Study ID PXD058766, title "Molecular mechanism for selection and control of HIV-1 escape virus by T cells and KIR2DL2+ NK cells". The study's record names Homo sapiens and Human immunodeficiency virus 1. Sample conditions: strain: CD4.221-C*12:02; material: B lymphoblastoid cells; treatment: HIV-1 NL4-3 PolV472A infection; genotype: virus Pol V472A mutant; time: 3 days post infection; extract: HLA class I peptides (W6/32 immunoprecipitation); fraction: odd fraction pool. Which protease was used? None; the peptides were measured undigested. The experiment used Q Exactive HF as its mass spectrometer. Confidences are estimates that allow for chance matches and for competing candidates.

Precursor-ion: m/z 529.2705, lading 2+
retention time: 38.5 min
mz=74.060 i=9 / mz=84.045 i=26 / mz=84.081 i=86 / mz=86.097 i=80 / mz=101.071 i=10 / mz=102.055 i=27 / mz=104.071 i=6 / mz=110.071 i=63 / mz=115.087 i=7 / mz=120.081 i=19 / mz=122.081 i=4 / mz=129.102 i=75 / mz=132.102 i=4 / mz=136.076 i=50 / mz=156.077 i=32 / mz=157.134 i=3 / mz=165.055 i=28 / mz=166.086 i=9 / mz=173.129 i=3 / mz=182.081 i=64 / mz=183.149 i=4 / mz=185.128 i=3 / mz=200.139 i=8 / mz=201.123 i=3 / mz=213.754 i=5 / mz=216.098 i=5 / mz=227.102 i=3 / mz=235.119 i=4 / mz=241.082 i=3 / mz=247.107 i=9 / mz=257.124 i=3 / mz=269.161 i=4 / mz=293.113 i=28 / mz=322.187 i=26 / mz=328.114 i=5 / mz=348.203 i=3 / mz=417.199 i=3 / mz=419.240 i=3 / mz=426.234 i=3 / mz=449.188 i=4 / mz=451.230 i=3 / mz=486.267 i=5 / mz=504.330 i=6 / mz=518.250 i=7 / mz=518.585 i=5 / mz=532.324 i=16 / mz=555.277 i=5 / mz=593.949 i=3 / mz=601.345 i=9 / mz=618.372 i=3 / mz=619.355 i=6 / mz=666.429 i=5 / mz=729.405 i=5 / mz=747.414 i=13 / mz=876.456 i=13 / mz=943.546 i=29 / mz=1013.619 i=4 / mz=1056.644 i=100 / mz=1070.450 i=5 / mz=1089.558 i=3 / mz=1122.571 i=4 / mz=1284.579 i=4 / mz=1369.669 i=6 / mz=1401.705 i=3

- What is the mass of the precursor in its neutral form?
  In daltons, 1056.526, from (m/z − 1.00728) × 2.

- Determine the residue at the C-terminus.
  Residue: tyrosine (Y).

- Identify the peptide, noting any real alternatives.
  LAHPISQEY
Certainty: almost certain

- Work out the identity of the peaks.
  84.045 (immonium E-H2O); 86.097 (immonium L/I); 101.071 (immonium Q); 102.055 (immonium E); 110.071 (immonium H); 136.076 (immonium Y); 157.134 (a2); 182.081 (y1); 185.128 (b2); 293.113 (y2-H2O); 322.187 (b3); 348.203 (internal HPI); 419.240 (b4); 426.234 (internal PISQ); 504.330 (a5); 532.324 (b5); 555.277 (internal PISQE); 601.345 (b6-H2O); 619.355 (b6); 729.405 (b7-H2O); 747.414 (b7); 876.456 (b8)

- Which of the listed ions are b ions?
  b2, b3, b4, b5, b6, b7 and b8.